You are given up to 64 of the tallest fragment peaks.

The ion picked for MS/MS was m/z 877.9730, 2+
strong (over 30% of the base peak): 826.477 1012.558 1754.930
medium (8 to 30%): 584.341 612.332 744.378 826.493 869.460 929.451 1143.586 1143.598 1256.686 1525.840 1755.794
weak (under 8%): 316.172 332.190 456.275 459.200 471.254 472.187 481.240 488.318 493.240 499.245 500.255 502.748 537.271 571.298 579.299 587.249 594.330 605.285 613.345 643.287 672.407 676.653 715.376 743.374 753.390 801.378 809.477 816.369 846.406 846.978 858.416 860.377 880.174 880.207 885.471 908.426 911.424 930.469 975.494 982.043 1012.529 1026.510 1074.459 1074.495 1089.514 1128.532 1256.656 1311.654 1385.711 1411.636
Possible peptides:
1. LGAGAELMWPGNIIQGK [99%]
Chemical formula: C79H127N21O22S
Calculated monoisotopic mass: 1753.9185 Da
Matched intensity: 59%
Bond coverage: 8 of 16
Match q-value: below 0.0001
Precursor neutral mass: 1753.931 Da
Stretches of unproven order: L1-A5, N12-I14, Q15-K17
Fragment assignments:
m/z 332.190: y3
m/z 672.407: y6
m/z 826.477: y8
m/z 1012.558: y9
m/z 1143.598: y10
m/z 1256.686: y11
m/z 1385.711: y12
m/z 499.245: b6
m/z 612.332: b7
m/z 743.374: b8
m/z 929.451: b9
m/z 1026.510: b10
m/z 481.240: b6-H2O
m/z 594.330: b7-H2O
m/z 471.254: a6
m/z 584.341: a7
m/z 715.376: a8
m/z 869.460: precursor-NH3++
m/z 1754.930: precursor

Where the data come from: The sample was sourced from Chryseobacterium nematophagum. Sample details: material: culture supernatant (secreted proteins); genotype: wild type; time: overnight culture; extract: TCA precipitation. Cleaved with trypsin. MS used: timsTOF HT.